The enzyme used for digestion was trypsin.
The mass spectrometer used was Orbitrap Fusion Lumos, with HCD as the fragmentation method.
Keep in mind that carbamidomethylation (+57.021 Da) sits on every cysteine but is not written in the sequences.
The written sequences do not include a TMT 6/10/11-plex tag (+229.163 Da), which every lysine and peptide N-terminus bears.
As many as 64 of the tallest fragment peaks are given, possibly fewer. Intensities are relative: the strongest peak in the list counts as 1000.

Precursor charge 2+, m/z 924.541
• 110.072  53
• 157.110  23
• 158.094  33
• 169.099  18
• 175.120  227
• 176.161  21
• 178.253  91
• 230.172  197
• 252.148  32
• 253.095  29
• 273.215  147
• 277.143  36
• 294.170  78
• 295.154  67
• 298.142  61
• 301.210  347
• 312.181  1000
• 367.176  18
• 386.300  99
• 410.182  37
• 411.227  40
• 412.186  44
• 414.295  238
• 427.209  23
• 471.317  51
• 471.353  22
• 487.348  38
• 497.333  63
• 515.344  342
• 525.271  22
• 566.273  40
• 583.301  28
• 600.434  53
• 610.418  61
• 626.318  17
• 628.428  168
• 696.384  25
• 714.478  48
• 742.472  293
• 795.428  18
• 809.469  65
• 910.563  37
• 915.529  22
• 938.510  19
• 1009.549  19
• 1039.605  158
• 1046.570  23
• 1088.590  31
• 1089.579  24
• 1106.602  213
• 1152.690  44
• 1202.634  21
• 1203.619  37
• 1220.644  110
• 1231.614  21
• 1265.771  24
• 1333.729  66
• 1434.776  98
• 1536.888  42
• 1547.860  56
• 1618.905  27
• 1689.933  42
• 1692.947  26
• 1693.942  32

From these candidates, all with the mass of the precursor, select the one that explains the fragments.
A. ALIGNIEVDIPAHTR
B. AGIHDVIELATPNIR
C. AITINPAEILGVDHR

C (AITINPAEILGVDHR). Count of matched b and y ions: 5 for A, 4 for B and 23 for C.

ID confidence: 0.99
Labelled peaks: immonium H = 110.072, y1-18 = 157.110, y1-17 = 158.094, internal-PA = 169.099, y1 = 175.120, tag ion = 230.172, internal-DH = 253.095, a1 = 273.215, y2-18 = 294.170, y2-17 = 295.154, internal-PAE = 298.142, b1 = 301.210, y2 = 312.181, a2 = 386.300, y3-17 = 410.182, internal-PAEI = 411.227, internal-NPAE = 412.186, b2 = 414.295, y3 = 427.209, a3 = 487.348, b3-18 = 497.333, b3 = 515.344, y5-17 = 566.273, y5 = 583.301, a4 = 600.434, b4-18 = 610.418, b4 = 628.428, y6 = 696.384, a5 = 714.478, b5 = 742.472, y7 = 809.469, b7 = 910.563, precursor-18^2 = 915.529, y8 = 938.510, y9 = 1009.549, b8 = 1039.605, y10-18 = 1088.590, y10-17 = 1089.579, y10 = 1106.602, b9 = 1152.690, y11-18 = 1202.634, y11-17 = 1203.619, y11 = 1220.644, b10 = 1265.771, y12 = 1333.729, y13 = 1434.776, b13 = 1536.888, y14 = 1547.860